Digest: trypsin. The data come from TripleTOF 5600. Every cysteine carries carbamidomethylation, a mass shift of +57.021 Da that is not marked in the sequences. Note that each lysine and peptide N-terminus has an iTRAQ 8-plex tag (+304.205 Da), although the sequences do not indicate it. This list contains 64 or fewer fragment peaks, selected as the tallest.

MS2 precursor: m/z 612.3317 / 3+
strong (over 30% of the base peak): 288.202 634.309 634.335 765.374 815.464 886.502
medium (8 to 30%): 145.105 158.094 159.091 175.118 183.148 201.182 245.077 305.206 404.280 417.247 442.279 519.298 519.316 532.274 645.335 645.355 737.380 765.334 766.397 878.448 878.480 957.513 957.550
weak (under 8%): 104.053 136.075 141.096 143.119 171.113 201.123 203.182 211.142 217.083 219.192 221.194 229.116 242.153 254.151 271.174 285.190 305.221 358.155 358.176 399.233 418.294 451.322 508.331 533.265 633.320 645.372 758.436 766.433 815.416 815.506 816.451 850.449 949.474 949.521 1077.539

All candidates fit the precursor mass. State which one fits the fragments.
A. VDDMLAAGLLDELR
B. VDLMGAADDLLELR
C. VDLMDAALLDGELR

VDDMLAAGLLDELR, labeled A.

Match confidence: secure
Annotation:
634.34	b3
765.37	b4
815.46	y7
886.50	y8
288.20	y2
175.12	y1
417.25	y3
645.36	y5
532.27	y4
404.28	b1
878.45	b5
957.55	y9
737.38	a4
158.09	y1-NH3
519.32	b2
245.08	int. DE
104.05	imm M
229.12	int. LD
758.44	y6
143.12	int. GL-CO
399.23	y3-H2O
271.17	y2-NH3
1077.54	b8
201.12	int. LD-CO
171.11	int. GL
217.08	int. DE-CO